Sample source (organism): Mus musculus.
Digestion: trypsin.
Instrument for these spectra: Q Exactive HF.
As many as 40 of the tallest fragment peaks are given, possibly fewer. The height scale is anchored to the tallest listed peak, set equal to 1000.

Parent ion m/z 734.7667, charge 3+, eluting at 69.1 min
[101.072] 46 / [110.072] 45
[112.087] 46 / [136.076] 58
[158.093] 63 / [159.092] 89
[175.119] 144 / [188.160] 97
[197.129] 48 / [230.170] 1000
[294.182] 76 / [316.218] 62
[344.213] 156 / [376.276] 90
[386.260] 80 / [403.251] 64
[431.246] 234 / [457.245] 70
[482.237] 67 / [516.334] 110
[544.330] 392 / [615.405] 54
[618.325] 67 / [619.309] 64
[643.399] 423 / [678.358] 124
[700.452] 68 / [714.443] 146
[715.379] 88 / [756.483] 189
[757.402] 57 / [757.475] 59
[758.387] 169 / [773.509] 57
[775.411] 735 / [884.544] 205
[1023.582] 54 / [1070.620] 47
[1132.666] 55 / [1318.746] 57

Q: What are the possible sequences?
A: (tmt)-NSLVLQWK(tmt)PPVYSGR [0.99]

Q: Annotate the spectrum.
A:
imm Q 101.072
imm R-NH3 112.087
imm Y 136.076
y1-NH3 158.093
imm W 159.092
y1 175.119
int PV 197.129
tag ion 230.170
int PPV 294.182
a1 316.218
b1 344.213
a2 403.251
b2 431.246
int PPVY 457.245
y4 482.237
a3 516.334
b3 544.330
a4 615.405
b4 643.399
y6 678.358
b8++ 714.443
b5 756.483
y7-H2O 757.402
y7-NH3 758.387
y7 775.411
b6 884.544
b7 1070.620
y8 1132.666
y9 1318.746